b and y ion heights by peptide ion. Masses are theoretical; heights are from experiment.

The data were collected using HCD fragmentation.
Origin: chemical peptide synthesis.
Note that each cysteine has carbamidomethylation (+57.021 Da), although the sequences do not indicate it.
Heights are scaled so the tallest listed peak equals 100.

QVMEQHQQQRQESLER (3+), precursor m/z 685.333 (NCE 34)
175.119 23 y(1)
228.134 11 b(2)
304.162 2 y(2)
359.175 3 b(3)
459.244 5 y(7)^2
488.217 2 b(4)
504.278 11 y(4)
523.273 8 y(8)^2
587.302 17 y(9)^2
633.320 3 y(5)
651.331 28 y(10)^2
711.339 6 b(11)^2
719.861 52 y(11)^2
753.335 2 b(6)
761.379 7 y(6)
783.890 31 y(12)^2
848.411 39 y(13)^2
875.918 1 b(14)^2
913.932 100 y(14)^2
963.466 9 y(15)^2

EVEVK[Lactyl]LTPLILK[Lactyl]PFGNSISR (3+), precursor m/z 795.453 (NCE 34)
175.119 8 y(1)
229.118 7 b(2)
262.151 2 y(2)
329.176 1 b(5)^2
358.161 7 b(3)
439.230 10 y(8)^2
457.229 3 b(4)
462.267 1 y(4)
539.288 3 y(9)^2
576.310 1 y(5)
633.331 9 y(6)
654.395 2 b(11)^2
657.345 4 b(5)
770.429 6 b(6)
780.400 8 y(7)
871.477 8 b(7)
877.453 100 y(8)
1077.569 11 y(9)
1081.614 3 b(9)
1190.653 11 y(10)
1194.698 3 b(10)
1513.874 3 y(13)

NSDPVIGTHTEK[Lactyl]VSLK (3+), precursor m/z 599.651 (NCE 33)
147.113 39 y(1)
202.082 73 b(2)
260.197 22 y(2)
317.109 20 b(3)
347.229 29 y(3)
414.162 2 b(4)
446.297 8 y(4)
507.285 16 y(8)^2
557.809 9 y(9)^2
586.320 43 y(10)^2
642.862 87 y(11)^2
646.413 13 y(5)
692.396 29 y(12)^2
740.922 100 y(13)^2
769.378 5 b(14)^2
775.456 11 y(6)
798.436 12 y(14)^2
841.952 5 y(15)^2
876.504 34 y(7)
1013.563 25 y(8)
1114.610 13 y(9)
1171.632 59 y(10)
1284.716 32 y(11)
1383.784 4 y(12)

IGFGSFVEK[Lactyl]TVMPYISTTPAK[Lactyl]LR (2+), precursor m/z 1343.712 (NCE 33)
175.119 10 y(1)
288.203 3 y(2)
609.303 4 b(6)
656.409 22 y(5)
708.372 3 b(7)
757.457 4 y(6)
837.414 4 b(8)
858.504 4 y(7)
945.536 20 y(8)
1037.530 3 b(9)
1058.620 6 y(9)
1221.684 6 y(10)
1318.737 100 y(11)
1449.777 51 y(12)
1548.845 20 y(13)
1649.893 21 y(14)
1850.009 10 y(15)
1979.052 10 y(16)

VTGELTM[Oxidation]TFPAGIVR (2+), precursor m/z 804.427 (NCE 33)
175.119 20 y(1)
201.123 23 b(2)
258.145 8 b(3)
274.187 10 y(2)
387.187 19 b(4)
387.271 3 y(3)
444.293 10 y(4)
500.271 4 b(5)
515.330 6 y(5)
554.795 3 y(10)^2
612.383 100 y(6)
759.451 38 y(7)
860.499 57 y(8)
1007.534 29 y(9)
1108.582 40 y(10)
1221.666 14 y(11)
1407.730 5 y(13)

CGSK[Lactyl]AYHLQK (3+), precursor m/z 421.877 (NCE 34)
138.089 3 y(2)^2
147.113 70 y(1)
218.059 3 b(2)
263.161 35 y(4)^2
275.171 40 y(2)
344.692 23 y(5)^2
380.211 34 y(6)^2
388.255 85 y(3)
480.269 23 y(7)^2
523.785 10 y(8)^2
525.314 79 y(4)
552.296 12 y(9)^2
688.378 53 y(5)
759.415 100 y(6)
959.531 14 y(7)

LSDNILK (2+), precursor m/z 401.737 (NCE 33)
147.113 100 y(1)
201.123 40 b(2)
244.166 57 y(4)^2
260.197 54 y(2)
316.150 33 b(3)
373.281 7 y(3)
430.193 85 b(4)
487.324 16 y(4)
543.277 35 b(5)
602.351 45 y(5)
656.361 3 b(6)